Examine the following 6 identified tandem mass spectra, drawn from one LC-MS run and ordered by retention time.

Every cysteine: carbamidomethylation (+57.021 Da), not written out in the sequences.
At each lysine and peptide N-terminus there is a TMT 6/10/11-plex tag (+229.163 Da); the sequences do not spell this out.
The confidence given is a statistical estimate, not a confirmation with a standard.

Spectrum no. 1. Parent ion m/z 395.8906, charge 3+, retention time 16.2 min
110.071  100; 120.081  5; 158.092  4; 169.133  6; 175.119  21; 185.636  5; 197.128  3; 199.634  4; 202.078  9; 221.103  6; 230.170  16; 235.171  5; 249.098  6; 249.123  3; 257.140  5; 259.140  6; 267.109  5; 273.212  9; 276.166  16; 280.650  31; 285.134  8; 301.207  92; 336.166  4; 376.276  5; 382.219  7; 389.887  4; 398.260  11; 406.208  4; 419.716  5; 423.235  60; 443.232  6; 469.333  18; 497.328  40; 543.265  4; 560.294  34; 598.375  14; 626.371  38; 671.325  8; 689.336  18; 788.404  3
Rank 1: APVEHFTR, probability 99%
Theoretical neutral mass: 1184.6505 Da
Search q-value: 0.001
Order not shown by the fragments: none
Assignments: imm(H) (110.071), imm(F) (120.081), y1-NH3 (158.092), int PV-CO (169.133), y1 (175.119), int PV (197.128), tag ion (230.170), int EH-H2O (249.098), int FT (249.123), int HF-CO (257.140), y2-NH3 (259.140), int EH (267.109), a1 (273.212), y2 (276.166), y4^2+ (280.650), int HF (285.134), b1 (301.207), y5-H2O^2+ (336.166), b5^2+ (382.219), prec-H2O^3+ (389.887), b2 (398.260), y3-NH3 (406.208), y3 (423.235), y7^2+ (443.232), a3 (469.333), b3 (497.328), y4-NH3 (543.265), y4 (560.294), a4 (598.375), b4 (626.371), y5-H2O (671.325), y5 (689.336), y6 (788.404)

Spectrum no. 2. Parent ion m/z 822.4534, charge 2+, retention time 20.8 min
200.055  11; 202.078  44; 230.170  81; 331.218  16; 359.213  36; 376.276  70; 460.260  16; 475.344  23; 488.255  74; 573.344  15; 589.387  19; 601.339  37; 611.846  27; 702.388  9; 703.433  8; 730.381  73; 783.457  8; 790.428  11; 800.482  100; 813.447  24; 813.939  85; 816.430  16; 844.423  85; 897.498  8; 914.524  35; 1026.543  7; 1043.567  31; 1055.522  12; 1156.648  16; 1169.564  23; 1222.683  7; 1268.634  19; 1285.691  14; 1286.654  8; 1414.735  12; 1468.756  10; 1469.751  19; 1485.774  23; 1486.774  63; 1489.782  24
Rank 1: EEIENPNNVK, probability 99%
Theoretical neutral mass: 1642.8932 Da
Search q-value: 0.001
Order not shown by the fragments: none
Assignments: tag ion (230.170), a1 (331.218), b1 (359.213), y1 (376.276), a2 (460.260), y2 (475.344), b2 (488.255), a3 (573.344), y3 (589.387), b3 (601.339), a4 (702.388), y4 (703.433), b4 (730.381), y5-NH3 (783.457), y5 (800.482), prec-H2O^2+ (813.447), prec-NH3^2+ (813.939), a5 (816.430), b5 (844.423), y6-NH3 (897.498), y6 (914.524), y7-NH3 (1026.543), y7 (1043.567), b7 (1055.522), y8 (1156.648), b8 (1169.564), b9 (1268.634), y9 (1285.691)

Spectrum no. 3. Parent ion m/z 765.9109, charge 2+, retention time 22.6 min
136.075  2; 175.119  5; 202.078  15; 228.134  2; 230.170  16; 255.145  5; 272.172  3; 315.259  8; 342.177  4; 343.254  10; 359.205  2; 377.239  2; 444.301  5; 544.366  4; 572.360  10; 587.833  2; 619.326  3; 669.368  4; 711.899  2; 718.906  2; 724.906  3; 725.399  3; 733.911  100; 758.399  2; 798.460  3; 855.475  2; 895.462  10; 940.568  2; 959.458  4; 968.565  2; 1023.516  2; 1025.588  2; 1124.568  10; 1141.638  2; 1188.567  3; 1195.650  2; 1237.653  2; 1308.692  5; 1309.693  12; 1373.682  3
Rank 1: ITQPEGLGM(ox)SPR, probability 99%
Theoretical neutral mass: 1529.8075 Da
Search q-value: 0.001
Order not shown by the fragments: P4-E5
Assignments: y1 (175.119), int GLG (228.134), tag ion (230.170), y2-NH3 (255.145), y2 (272.172), a1 (315.259), y3-NH3 (342.177), b1 (343.254), y3 (359.205), b2 (444.301), a3 (544.366), b3 (572.360), y7-CH4SO (669.368), prec-CH4SO^2+ (733.911), b5 (798.460), b6 (855.475), y9-CH4SO (895.462), a7 (940.568), y9 (959.458), b7 (968.565), y10-CH4SO (1023.516), b8 (1025.588), y11-CH4SO (1124.568), y11 (1188.567), b10-CH4SO (1195.650)

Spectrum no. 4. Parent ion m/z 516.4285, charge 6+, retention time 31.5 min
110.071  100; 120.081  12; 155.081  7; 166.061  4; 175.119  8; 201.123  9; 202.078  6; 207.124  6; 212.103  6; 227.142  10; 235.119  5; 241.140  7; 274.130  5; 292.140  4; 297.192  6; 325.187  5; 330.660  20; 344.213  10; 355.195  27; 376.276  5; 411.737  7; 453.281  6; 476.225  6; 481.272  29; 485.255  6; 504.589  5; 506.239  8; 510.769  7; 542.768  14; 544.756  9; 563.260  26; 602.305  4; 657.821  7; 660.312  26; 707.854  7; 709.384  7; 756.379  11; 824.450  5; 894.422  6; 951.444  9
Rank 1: NHIDLM(ox)DFTLHPGGIVHGPHPGAMER, probability 99%
Theoretical neutral mass: 3092.5276 Da
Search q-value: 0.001
Order not shown by the fragments: I3-D4, F8-H11, G13-V16, P19-H20, A23-E25
Assignments: imm(H) (110.071), imm(F) (120.081), int PG (155.081), y1 (175.119), int HP-CO (207.124), int PGG (212.103), int HP (235.119), b2^2+ (241.140), int HPG (292.140), int PGGI (325.187), y6^2+ (330.660), b1 (344.213), b4^2+ (355.195), b5^2+ (411.737), a2 (453.281), y9^2+ (476.225), b2 (481.272), b6^2+ (485.255), y15^3+ (504.589), y4 (506.239), b7^2+ (542.768), y10^2+ (544.756), y5 (563.260), b9-H2O^2+ (657.821), y6 (660.312), y14^2+ (707.854), b4 (709.384), y15^2+ (756.379), y8 (894.422), y9 (951.444)

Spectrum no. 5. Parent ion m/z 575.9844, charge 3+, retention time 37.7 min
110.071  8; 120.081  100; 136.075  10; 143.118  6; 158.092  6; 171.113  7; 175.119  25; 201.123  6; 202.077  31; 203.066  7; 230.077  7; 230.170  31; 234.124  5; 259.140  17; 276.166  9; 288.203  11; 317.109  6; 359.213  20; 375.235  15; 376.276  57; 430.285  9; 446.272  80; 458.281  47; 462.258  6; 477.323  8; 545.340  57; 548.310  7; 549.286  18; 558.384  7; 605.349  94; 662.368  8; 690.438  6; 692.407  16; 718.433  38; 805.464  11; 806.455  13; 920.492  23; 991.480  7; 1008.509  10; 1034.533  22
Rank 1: EVFISDNFVAVTR, probability 99%
Theoretical neutral mass: 1724.9300 Da
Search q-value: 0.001
Order not shown by the fragments: none
Assignments: imm(F) (120.081), int VA-CO (143.118), y1-NH3 (158.092), int VA (171.113), y1 (175.119), int IS (201.123), int SD (203.066), int DN (230.077), tag ion (230.170), y2-NH3 (259.140), y2 (276.166), int SDN (317.109), b1 (359.213), y3 (375.235), a2 (430.285), y4 (446.272), b2 (458.281), y5 (545.340), b3 (605.349), a4 (690.438), y6 (692.407), b4 (718.433), b5 (805.464), y7 (806.455), b6 (920.492), y9-NH3 (991.480), y9 (1008.509), b7 (1034.533)

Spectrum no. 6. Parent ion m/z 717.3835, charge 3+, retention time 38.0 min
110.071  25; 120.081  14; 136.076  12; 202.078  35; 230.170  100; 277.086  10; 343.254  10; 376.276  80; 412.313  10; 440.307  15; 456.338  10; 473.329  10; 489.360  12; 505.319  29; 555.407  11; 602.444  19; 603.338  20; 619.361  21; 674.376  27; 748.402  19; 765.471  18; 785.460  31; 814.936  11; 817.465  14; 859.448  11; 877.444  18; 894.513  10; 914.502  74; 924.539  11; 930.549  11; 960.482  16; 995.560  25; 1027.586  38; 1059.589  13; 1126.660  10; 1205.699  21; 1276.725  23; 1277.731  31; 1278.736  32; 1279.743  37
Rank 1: ILVDDELVM(ox)EENEK, probability 99%
Theoretical neutral mass: 2149.1230 Da
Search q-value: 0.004
Order not shown by the fragments: none
Assignments: tag ion (230.170), b1 (343.254), y1 (376.276), b2 (456.338), y2 (505.319), b3 (555.407), y3 (619.361), y4 (748.402), b5 (785.460), y5 (877.444), b6 (914.502), y6-CH4SO (960.482), b7 (1027.586), b8 (1126.660)

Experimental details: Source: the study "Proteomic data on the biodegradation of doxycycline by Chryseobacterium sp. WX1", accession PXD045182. Organism(s): Chryseobacterium sp. P567. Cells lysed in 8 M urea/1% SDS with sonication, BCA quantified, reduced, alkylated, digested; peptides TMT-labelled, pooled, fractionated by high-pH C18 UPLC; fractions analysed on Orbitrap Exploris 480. Recorded for this sample: strain: WX1; material: cells; time: 24 h; medium: doxycycline degradation medium. Proteolysis: trypsin. Precursors were fragmented using HCD; instrument: Orbitrap Exploris 480.